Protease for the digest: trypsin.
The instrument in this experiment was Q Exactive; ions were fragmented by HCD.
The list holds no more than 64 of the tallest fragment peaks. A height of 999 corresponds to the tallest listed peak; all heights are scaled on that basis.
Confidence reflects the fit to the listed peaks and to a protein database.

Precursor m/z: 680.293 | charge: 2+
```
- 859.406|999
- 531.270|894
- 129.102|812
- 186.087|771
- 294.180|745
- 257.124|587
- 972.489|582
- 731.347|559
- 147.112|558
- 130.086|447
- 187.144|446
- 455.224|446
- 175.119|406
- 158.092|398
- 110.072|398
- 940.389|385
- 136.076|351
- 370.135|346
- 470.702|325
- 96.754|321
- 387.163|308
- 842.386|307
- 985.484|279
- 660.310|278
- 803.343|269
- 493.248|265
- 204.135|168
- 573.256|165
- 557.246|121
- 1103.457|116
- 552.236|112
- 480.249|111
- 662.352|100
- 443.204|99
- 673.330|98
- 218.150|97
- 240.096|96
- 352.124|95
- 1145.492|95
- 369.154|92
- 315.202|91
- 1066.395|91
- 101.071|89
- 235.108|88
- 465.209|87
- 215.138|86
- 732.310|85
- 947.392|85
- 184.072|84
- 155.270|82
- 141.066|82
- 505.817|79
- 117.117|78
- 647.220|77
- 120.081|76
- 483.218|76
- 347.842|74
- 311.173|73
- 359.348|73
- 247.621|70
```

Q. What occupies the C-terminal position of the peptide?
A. K = lysine.

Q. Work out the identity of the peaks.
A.
- y1 +K, 147.112
- y2 +F, 294.180
- y5 +YC[Carbamidomethyl]D, 732.310
- y6 +A, 803.343
- y7 +H, 940.389
- y7++, 470.702
- y8 +Y, 1103.457
- y8++, 552.236
- b2 +NA, 186.087
- b3 +A, 257.124
- b5 +YH, 557.246
- b9, 1066.395
- y1-H2O, 129.102
- y1-NH3, 130.086
- b3-NH3, 240.096
- a2, 158.092
- int AAYH, 443.204
- H immonium, 110.072
- F immonium, 120.081
- Y immonium, 136.076

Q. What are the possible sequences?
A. NAAYHAYC[Carbamidomethyl]DFK
Conf.: secure
Apparently also in the isolation window: GSGNAIQAEPVC[Carbamidomethyl]R, charge 2, m/z 679.83; its peaks: y1 175.119, b5 387.163, y4 531.270, y5 660.310, y6 731.347, y7 859.406, y8 972.489